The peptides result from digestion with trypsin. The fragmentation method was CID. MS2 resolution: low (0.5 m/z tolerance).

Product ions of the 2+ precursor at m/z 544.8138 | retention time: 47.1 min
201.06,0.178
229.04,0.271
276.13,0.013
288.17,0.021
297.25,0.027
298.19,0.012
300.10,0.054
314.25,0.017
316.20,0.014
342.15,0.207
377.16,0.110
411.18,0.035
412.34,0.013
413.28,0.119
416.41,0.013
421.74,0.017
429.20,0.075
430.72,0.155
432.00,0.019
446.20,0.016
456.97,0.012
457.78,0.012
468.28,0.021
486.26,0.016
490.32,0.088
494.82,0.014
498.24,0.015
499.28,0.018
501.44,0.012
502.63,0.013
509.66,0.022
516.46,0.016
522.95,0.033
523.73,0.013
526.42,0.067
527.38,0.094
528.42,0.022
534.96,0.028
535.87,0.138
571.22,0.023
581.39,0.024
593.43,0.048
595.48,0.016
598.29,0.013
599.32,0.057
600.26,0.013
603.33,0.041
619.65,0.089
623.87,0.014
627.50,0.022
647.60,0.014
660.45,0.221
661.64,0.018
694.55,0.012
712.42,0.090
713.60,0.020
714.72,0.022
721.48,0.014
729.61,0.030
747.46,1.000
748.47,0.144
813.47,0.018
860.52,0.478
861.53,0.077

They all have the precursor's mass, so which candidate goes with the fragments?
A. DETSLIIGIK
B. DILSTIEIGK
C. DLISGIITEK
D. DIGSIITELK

C

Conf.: firm
Peaks accounted for:
| m/z | ion |
|---|---|
| 201.06 | a2 |
| 229.04 | b2 |
| 342.15 | b3 |
| 377.16 | y3 |
| 411.18 | b4-18 |
| 412.34 | b4-18 isotope |
| 429.20 | b4 |
| 430.72 | y8^2 |
| 468.28 | b5-18 |
| 490.32 | y4 |
| 535.87 | prec-18^2 |
| 581.39 | b6-18 |
| 599.32 | b6 |
| 600.26 | b6 isotope |
| 603.33 | y5 |
| 660.45 | y6 |
| 661.64 | y6 isotope |
| 712.42 | b7 |
| 713.60 | b7 isotope |
| 747.46 | y7 |
| 748.47 | y7 isotope |
| 860.52 | y8 |
| 861.53 | y8 isotope |